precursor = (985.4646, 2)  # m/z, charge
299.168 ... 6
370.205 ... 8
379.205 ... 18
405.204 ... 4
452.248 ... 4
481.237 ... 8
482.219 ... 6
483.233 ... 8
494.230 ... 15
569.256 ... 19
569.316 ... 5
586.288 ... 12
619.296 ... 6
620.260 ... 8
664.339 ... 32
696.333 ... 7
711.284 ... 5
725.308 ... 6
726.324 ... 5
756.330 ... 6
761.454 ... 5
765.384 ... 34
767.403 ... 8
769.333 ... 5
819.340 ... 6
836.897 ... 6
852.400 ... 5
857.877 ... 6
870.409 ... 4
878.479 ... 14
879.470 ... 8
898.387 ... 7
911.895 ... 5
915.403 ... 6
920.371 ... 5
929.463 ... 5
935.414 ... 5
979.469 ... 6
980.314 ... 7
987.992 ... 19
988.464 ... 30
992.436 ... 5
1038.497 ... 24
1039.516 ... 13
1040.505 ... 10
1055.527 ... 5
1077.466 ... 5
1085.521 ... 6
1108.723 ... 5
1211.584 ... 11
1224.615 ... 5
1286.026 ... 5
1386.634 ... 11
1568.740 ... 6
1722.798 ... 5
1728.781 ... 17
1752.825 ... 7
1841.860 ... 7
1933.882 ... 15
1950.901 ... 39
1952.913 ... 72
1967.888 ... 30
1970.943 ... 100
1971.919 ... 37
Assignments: b3 (370.205), y3 (379.205), b4-H2O (481.237), b4-NH3 (482.219), y4 (494.230), b5-NH3 (569.256), b5 (586.288), y6 (664.339), y7 (765.384), y8 (878.479), b8-NH3 (915.403), y9 (1038.497), y11 (1224.615), y15 (1728.781), y16 (1841.860)
First choice: QLQESC(+57.02)SVC(+57.02)LTGLDGFR (near certain)
Theoretical neutral mass: 1968.9033 Da
Precursor error: +5.7 ppm
Bonds covered: 11 of 16
From protein: EMILIN-1 (Emilin1, Q99K41)
Position in protein: 298-314
Species: Mus musculus
Observed mass: 1968.915 Da

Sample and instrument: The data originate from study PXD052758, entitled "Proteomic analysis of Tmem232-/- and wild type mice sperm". organism=Mus musculus. Sample details: material: sperm from caudal epididymis; time: 8 weeks old; multiplexed genotypes: Tmem232 knockout and wild type. The sample was digested using trypsin. Mass spectrometer: timsTOF Pro. Where isotope peaks gave a fragment's charge, it was converted to its singly charged m/z.